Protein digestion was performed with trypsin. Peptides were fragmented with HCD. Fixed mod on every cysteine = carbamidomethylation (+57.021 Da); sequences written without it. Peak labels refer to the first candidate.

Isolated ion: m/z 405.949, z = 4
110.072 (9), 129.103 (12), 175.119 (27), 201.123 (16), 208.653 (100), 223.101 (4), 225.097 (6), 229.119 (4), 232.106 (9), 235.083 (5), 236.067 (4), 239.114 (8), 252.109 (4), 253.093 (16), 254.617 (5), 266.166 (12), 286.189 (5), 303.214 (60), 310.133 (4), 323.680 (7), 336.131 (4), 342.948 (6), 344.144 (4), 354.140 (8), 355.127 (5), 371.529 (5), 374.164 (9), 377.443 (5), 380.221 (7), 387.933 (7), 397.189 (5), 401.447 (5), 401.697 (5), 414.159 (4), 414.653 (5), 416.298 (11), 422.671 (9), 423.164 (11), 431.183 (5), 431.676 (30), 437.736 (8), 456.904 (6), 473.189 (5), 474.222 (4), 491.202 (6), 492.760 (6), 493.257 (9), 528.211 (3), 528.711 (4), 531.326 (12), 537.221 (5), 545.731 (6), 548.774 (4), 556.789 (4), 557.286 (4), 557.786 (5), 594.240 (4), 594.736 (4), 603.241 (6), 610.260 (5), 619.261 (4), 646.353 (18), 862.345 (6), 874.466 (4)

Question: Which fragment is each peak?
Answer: 175.12: y_1 +R, 303.21: y_2 +K, 416.30: y_3 +L, 208.65: y_3^2+, 531.33: y_4 +D, 266.17: y_4^2+, 646.35: y_5 +D, 323.68: y_5^2+, 380.22: y_6^2+ +I, 874.47: y_7 +D, 437.74: y_7^2+, 456.90: y_11^3+, 253.09: b_2 +N(+0.98)H, 354.14: b_3 +T, 491.20: b_4 +H, 619.26: b_5 +Q, 310.13: b_5^2+, 374.16: b_6^2+ +Q, 862.35: b_7 +D, 431.68: b_7^2+, 545.73: b_9^2+ +ID, 603.24: b_10^2+ +D, 286.19: y_2-NH3, 492.76: y_8-H2O^2+, 493.26: y_8-NH3^2+, 556.79: y_9-H2O^2+, 557.29: y_9-NH3^2+, 235.08: b_2-H2O, 236.07: b_2-NH3, 336.13: b_3-H2O, 473.19: b_4-H2O, 422.67: b_7-H2O^2+, 423.16: b_7-NH3^2+, 537.22: b_9-NH3^2+, 594.24: b_10-H2O^2+, 594.74: b_10-NH3^2+, 225.10: a_2, 401.45: p-H2O^4+, 401.70: p-NH3^4+, 201.12: internal DI-CO, 229.12: internal DI, 239.11: internal HT, 344.14: internal DID, 110.07: immonium H, 557.79: y_9-NH3^2+ isotope

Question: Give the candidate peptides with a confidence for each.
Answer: N(+0.98)HTHQQDIDDLKR - 99%

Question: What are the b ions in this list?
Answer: b2, b3, b4, b5, b6, b7, b9 and b10.

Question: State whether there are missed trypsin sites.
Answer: 1, namely after K12.

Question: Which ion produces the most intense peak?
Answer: The peak at m/z 208.653 is y_3^2+: the last 3 residues (LKR), charge 2+.